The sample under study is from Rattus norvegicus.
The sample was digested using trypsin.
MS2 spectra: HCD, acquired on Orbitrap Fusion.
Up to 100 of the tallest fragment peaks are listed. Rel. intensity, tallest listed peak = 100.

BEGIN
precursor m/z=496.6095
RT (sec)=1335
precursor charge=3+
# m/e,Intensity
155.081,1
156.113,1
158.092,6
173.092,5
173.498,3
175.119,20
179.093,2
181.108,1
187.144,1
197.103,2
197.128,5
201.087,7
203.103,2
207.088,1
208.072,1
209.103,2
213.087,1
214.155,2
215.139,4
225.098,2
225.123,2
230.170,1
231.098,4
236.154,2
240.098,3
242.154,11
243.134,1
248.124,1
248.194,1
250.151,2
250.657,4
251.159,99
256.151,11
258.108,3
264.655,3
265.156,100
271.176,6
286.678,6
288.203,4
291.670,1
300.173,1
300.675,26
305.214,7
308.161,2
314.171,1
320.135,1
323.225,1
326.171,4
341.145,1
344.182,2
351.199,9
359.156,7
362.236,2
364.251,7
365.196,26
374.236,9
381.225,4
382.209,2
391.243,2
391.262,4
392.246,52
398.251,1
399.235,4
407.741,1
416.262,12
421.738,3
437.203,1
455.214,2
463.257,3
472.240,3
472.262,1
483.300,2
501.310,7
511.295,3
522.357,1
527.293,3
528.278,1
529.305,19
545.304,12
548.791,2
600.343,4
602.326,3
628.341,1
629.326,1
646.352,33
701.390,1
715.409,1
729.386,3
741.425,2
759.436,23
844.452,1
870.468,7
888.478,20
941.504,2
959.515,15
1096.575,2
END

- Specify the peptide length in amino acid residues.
  Residues: 10.

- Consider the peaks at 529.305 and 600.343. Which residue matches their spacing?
  Peak-to-peak difference 71.038; matches alanine (A), residue mass 71.037.

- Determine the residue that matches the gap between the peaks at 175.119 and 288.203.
  Spacing 113.084 -> leucine or isoleucine (L/I), residue mass 113.084.

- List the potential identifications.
  [TMTpro]-SHAELTEQIR [0.99]

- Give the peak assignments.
  y1-NH3 = 158.09, int. AE-CO = 173.09, y1 = 175.12, int. HA-CO = 181.11, int. LT-CO = 187.14, int. LT-H2O = 197.13, int. AE = 201.09, int. TE-CO = 203.10, int. HA = 209.10, int. TE-H2O = 213.09, int. LT = 215.14, int. EL-H2O = 225.12, int. TE = 231.10, int. EQ-H2O = 240.10, int. EL = 243.13, b2-H2O++ = 256.15, int. EQ = 258.11, b2++ = 265.16, y2-NH3 = 271.18, y2 = 288.20, b3-H2O++ = 291.67, b3++ = 300.68, cleaved tag = 305.21, int. AEL = 314.17, int. ELT-H2O = 326.17, int. TEQ-H2O = 341.15, int. ELT = 344.18, int. TEQ = 359.16, a1 = 364.25, b4++ = 365.20, b1 = 392.25, y3-H2O = 398.25, y3-NH3 = 399.24, y3 = 416.26, b5++ = 421.74, b6-H2O++ = 463.26, int. LTEQ = 472.24, b6++ = 472.26, a2 = 501.31, b2-H2O = 511.30, y4-H2O = 527.29, y4-NH3 = 528.28, b2 = 529.31, y4 = 545.30, y9++ = 548.79, b3 = 600.34, y5-H2O = 628.34, y5-NH3 = 629.33, y5 = 646.35, a4 = 701.39, b4 = 729.39, y6-H2O = 741.43, y6 = 759.44, y7-H2O = 870.47, y7 = 888.48, y8-H2O = 941.50, y8 = 959.52, y9 = 1096.58

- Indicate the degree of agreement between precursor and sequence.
  Calculated m/z: 496.6094; error: +0.2 ppm.

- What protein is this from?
  MIA SH3 domain ER export factor 3 (Mia3, A0ABK0LMS4), residues 1439 to 1448.

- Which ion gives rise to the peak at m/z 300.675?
  m/z 300.675: b3++, the first 3 residues (SHA), charge 2+.